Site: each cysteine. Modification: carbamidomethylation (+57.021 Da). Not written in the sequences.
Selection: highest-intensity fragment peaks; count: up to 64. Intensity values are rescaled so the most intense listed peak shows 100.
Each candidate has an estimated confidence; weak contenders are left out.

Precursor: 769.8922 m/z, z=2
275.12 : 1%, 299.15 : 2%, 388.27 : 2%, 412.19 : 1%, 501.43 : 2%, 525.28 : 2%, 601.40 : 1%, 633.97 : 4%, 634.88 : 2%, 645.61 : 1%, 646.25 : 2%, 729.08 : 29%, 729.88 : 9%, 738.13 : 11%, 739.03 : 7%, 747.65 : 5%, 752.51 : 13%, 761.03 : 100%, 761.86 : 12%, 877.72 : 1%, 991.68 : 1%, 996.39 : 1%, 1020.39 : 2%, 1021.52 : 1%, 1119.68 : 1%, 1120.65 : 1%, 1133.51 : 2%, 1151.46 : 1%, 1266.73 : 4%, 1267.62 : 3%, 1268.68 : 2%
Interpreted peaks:
| m/z | ion |
|---|---|
| 501.43 | y4 |
| 633.97 | y10++ |
| 646.25 | b5-NH3 |
| 747.65 | y6 |
| 761.03 | p-H2O++ |
| 1020.39 | b8-H2O |
| 1133.51 | b9-H2O |
| 1266.73 | y10 |
| 1267.62 | y10 iso1 |
Best hit: [Acetyl]-TEM[Oxidation]ENEFVLIKK - high, 85%
PTMs: acetylation on the N-terminus and oxidation on M3 | Elemental formula: C68H111N15O23S | Intensity explained: 55% | Bond coverage: 3 of 11 | Protein: Keratin, type II cytoskeletal 8 (KRT8, P05787) | Location: 187-198 | Protein's organism: Homo sapiens

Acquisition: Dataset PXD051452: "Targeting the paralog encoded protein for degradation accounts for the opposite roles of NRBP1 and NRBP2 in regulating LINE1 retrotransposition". Taxon: Homo sapiens. Recorded for this sample: strain: MCF-7; material: cells; extract: immunoprecipitate, in-gel trypsin digest. Digestion was done with trypsin. The fragment scans are low resolution (about ±0.5 m/z).